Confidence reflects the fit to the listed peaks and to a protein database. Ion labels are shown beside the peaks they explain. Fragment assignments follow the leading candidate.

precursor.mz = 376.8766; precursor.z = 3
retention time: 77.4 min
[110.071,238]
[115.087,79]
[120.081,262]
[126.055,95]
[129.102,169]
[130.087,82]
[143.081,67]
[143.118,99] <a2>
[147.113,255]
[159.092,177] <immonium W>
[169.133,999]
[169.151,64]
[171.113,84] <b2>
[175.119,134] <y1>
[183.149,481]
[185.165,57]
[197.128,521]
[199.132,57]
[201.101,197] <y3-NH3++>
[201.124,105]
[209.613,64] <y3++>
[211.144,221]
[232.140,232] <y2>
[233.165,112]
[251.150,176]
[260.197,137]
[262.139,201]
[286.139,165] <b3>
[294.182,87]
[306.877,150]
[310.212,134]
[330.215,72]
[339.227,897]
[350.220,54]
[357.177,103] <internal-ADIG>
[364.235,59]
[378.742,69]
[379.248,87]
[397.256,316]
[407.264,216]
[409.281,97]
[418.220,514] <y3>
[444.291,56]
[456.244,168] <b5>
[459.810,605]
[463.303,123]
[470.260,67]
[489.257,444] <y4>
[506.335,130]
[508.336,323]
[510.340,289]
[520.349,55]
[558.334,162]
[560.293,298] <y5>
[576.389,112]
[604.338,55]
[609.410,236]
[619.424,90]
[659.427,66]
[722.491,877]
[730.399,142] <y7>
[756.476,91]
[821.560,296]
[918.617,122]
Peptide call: VADIGLAAWGR - 99%
Modifications: none
Elemental formula: C51H81N15O14
Mass error: -0.7 ppm
Share of listed intensity explained: 21%
Cleavages seen: 9 of 10
Species: Rattus norvegicus
Likely co-fragmented peptide: LPPVLVLHLK, charge 3, m/z 376.92; its peaks: y1 147.113, b2 211.144, y2 260.197, y3 397.256, b4 407.264, y4 510.340, b5 520.349, y5 609.410, y6 722.491, y7 821.560, y8 918.617

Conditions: Sample from Rattus norvegicus. Conditions of this sample: strain: BXH6 recombinant inbred; material: liver; genotype: Tuft1 nonsense mutant. The protease used was trypsin. Fragmentation by HCD; spectra measured on Orbitrap Exploris 480.